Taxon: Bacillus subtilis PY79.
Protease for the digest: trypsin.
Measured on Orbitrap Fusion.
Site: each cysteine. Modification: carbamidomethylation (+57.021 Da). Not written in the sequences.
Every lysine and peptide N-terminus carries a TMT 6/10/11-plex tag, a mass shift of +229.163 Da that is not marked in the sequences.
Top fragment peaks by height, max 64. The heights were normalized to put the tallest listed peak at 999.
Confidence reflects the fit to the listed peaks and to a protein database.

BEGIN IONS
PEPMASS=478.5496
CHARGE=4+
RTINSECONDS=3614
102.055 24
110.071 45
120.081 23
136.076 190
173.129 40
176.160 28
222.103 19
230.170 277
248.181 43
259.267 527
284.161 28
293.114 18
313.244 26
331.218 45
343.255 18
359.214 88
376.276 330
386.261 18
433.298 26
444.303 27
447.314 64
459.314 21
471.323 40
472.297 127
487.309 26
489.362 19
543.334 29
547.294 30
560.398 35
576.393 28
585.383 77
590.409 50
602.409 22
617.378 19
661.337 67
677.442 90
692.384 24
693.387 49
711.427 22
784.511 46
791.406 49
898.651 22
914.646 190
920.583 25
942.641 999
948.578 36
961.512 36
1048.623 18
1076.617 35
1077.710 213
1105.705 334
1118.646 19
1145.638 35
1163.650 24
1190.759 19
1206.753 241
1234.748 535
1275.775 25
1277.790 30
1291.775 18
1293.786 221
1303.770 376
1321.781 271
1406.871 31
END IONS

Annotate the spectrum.
376.28 y1, 590.41 y3, 677.44 y4, 359.21 b1, 472.30 b2, 585.38 b3, 942.64 b4, 1105.71 b5, 1234.75 b6, 1321.78 b7, 459.31 y2-18, 1303.77 b7-18, 331.22 a1, 444.30 a2, 914.65 a4, 1077.71 a5, 1206.75 a6, 1293.79 a7, 293.11 int YE, 102.06 imm E, 136.08 imm Y, 230.17 tag ion

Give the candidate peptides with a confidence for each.
ELLKYESITK
Chance of being right: 99%

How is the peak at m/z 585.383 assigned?
m/z 585.383 is b3: the first 3 residues (ELL), charge 1+.

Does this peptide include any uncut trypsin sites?
1 missed, following K4.

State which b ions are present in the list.
b1, b2, b3, b4, b5, b6 and b7.

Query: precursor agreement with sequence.
Error -0.2 ppm vs. calculated m/z 478.5497.